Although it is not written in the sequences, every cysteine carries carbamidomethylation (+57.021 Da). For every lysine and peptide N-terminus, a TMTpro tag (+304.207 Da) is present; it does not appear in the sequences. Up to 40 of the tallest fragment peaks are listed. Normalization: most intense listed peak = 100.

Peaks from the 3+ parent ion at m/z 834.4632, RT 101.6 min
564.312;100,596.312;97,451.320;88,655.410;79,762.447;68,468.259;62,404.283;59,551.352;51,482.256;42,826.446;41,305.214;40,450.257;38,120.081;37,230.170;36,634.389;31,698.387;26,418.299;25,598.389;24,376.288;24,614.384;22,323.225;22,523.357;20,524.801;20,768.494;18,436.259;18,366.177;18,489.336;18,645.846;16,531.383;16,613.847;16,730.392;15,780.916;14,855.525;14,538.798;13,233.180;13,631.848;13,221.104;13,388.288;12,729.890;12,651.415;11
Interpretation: VFM[+15.9949]QHIDVLENSLGFK, firm
Modifications: oxidation on M3; Precursor error: +1.3 ppm; Matched intensity: 62%
Identified fragments: b7++ at 596.31 | y1 at 451.32 | y3 at 655.41 | b4-CH4SO at 762.45 | b1 at 404.28 | b2 at 551.35 | b5++ at 482.26 | b4 at 826.45 | whole tag at 305.21 | imm(F) at 120.08 | b3-CH4SO at 634.39 | b3 at 698.39 | y2 at 598.39 | a1 at 376.29 | a2 at 523.36 | y4 at 768.49 | internal-HID at 366.18 | b8++ at 645.85 | y5 at 855.53 | b6++ at 538.80

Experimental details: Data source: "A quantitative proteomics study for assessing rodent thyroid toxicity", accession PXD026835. Sample origin: Rattus norvegicus. Sample conditions: strain: Wistar (RjHan:WI), male; material: liver; fraction: 1. The sample was digested using trypsin. Spectra from Q Exactive HF, fragmentation method HCD.